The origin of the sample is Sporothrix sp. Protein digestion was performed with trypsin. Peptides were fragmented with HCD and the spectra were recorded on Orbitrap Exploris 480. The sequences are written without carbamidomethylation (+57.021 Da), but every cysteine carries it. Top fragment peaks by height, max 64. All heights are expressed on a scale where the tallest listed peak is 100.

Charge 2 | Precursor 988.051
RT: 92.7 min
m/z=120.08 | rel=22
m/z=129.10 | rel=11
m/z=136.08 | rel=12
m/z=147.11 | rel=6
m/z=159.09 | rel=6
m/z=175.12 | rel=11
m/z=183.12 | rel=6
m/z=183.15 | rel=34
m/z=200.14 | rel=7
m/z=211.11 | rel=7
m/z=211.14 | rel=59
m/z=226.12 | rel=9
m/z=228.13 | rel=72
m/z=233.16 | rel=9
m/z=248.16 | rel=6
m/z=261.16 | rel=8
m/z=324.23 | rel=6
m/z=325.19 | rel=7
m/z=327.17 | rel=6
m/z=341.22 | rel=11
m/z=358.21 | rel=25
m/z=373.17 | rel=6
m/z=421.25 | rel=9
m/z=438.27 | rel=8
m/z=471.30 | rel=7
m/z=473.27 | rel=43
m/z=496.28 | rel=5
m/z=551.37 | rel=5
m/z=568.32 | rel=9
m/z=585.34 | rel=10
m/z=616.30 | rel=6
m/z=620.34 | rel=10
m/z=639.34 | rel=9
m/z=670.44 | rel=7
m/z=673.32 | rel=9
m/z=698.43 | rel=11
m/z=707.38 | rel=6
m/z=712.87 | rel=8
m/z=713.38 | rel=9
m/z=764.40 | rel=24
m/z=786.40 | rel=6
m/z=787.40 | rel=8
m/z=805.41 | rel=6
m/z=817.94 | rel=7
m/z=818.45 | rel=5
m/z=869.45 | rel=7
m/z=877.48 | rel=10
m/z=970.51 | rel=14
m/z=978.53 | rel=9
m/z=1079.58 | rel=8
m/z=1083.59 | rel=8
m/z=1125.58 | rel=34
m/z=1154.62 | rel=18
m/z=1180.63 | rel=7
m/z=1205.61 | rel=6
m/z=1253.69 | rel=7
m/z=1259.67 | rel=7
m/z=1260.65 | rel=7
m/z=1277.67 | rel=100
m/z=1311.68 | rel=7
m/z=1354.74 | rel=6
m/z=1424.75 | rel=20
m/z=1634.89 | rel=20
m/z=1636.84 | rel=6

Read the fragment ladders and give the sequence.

Neutral precursor mass: 1974.087 Da, from m/z 988.051 at charge 2+.

y ions in order from the C-terminus, measured from water plus a proton (19.018):
y1 147.11: +128.09 = K
y2 248.16: +101.05 = T
y4 473.27: +225.11 = possibly P + Q (order not shown)
y5 620.34: +147.07 = F
y6 707.38: +87.04 = S
y7 764.40: +57.02 = G
y8 877.48: +113.08 = L/I
y9 978.53: +101.05 = T
y10 1079.58: +101.05 = T
y11 1180.63: +101.05 = T
y12 1277.67: +97.04 = P
y13 1424.75: +147.08 = F
y15 1634.89: +210.14 = possibly L/I + P (order not shown)
From the last y ion to the whole peptide (MH+): 340.20 = an unresolved gap

Series: b; read from: N-terminus; start: a proton (1.007):
b2 228.13: +227.12 = possibly A + R, or L/I + N, or Q + V (order not shown)
b3 341.22: +113.09 = L/I
b4 438.27: +97.05 = P
b6 698.43: +260.16 = possibly F + L/I (order not shown)

Given the precursor mass, the b ion at 438.27 and the y ion at 1424.75 break bonds that are 113.08 apart: L/I

Partial sequence: [gap 227.12]LPLFPTTTLGSF[gap 225.11]TK. Each L may be isoleucine.

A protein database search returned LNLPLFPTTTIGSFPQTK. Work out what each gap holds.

227.12 = LN (calculated 227.127)
225.11 = PQ (calculated 225.111)
Calculated mass 1974.083 Da; observed 1974.087 Da.

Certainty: 99%
Interpreted peaks:
  120.08 immonium F
  129.10 y1-H2O+
  147.11 y1+
  183.15 int(LP-CO)
  200.14 a2+
  211.11 b2-NH3+
  211.14 int(LP)
  226.12 int(PQ)
  228.13 b2+
  233.16 int(LF-CO)
  248.16 y2+
  261.16 int(LF)
  324.23 int(LPL)
  325.19 int(NLP)
  327.17 int(PQT)
  341.22 b3+
  358.21 y3-H2O+
  421.25 b4-NH3+
  438.27 b4+
  471.30 int(LPLF)
  473.27 y4+
  620.34 y5+
  639.34 y12++
  698.43 b6+
  707.38 y6+
  712.87 y13++
  713.38 y13++ M+1
  764.40 y7+
  817.94 y15++
  877.48 y8+
  978.53 y9+
  1079.58 y10+
  1180.63 y11+
  1259.67 y12-H2O+
  1260.65 y12-NH3+
  1277.67 y12+
  1424.75 y13+
  1634.89 y15+